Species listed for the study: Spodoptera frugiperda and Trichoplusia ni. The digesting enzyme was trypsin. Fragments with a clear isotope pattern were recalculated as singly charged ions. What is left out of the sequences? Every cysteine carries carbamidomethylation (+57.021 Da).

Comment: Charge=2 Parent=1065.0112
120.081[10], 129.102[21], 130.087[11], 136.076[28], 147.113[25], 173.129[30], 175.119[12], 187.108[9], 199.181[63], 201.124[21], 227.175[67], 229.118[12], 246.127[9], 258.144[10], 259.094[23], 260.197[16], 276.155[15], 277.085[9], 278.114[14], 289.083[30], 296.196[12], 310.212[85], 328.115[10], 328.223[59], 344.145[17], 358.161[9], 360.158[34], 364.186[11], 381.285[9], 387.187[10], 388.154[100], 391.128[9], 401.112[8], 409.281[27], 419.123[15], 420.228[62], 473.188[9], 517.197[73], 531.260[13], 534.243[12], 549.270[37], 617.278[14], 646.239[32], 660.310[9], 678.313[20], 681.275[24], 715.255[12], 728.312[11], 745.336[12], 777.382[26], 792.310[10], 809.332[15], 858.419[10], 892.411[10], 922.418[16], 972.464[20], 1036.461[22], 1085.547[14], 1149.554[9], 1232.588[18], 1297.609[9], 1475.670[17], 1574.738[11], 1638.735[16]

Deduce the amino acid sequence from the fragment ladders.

The precursor ion at m/z 1065.0112 carries charge 2+, so its neutral mass is 2128.008 Da.

In the y series, reading runs from the C-terminus and begins at water plus a proton (19.018):
y1 147.113: +128.095 = K
y2 276.155: +129.042 = E
y4 534.243: +258.088 = perhaps E + E
y5 681.275: +147.032 = M(+15.99)
y6 809.332: +128.057 = Q
y7 922.418: +113.086 = L/I
y8 1036.461: +114.043 = N
y9 1149.554: +113.093 = L/I
Between the last y ion and the whole peptide (MH+): 979.46 = residues left unassigned

b ladder from the N-terminus, baseline proton = 1.007:
b2 227.175: +226.168 = perhaps L/I + L/I
b3 328.223: +101.048 = T

Between the cleavages of b 328.223 and y 1149.554, by the precursor mass: 652.25 = residues left unassigned

Result: [226.168]T[652.25]LNLQM[+15.9949][258.088]EK, incomplete where a mass is shown. Any L could be I.

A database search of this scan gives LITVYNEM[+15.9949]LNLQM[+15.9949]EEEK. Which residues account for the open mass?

226.168 Da is LI, whose residues add up to 226.168.
652.25 Da is VYNEM[+15.9949], whose residues add up to 652.253.
258.088 Da is EE, whose residues add up to 258.085.
The whole peptide comes to 2128.007 Da, against 2128.008 measured.

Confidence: firm, 99%
Fragment matches: [(129.102, "y1-H2O"), (130.087, "y1-NH3"), (136.076, "immonium Y"), (147.113, "y1"), (173.129, "internal TV-CO"), (199.181, "a2"), (201.124, "internal TV"), (227.175, "b2"), (258.144, "y2-H2O"), (259.094, "internal EE"), (276.155, "y2"), (277.085, "internal EM[+15.9949]"), (278.114, "internal YN"), (310.212, "b3-H2O"), (328.223, "b3"), (364.186, "internal TVY"), (387.187, "y3-H2O"), (391.128, "internal NEM[+15.9949]"), (409.281, "b4-H2O"), (534.243, "y4"), (617.278, "y5-CH4SO"), (681.275, "y5"), (745.336, "y6-CH4SO"), (792.310, "y6-NH3"), (809.332, "y6"), (858.419, "y7-CH4SO"), (922.418, "y7"), (972.464, "y8-CH4SO"), (1036.461, "y8"), (1085.547, "y9-CH4SO"), (1149.554, "y9"), (1232.588, "y10-CH4SO"), (1475.670, "y12-CH4SO"), (1638.735, "y13-CH4SO")]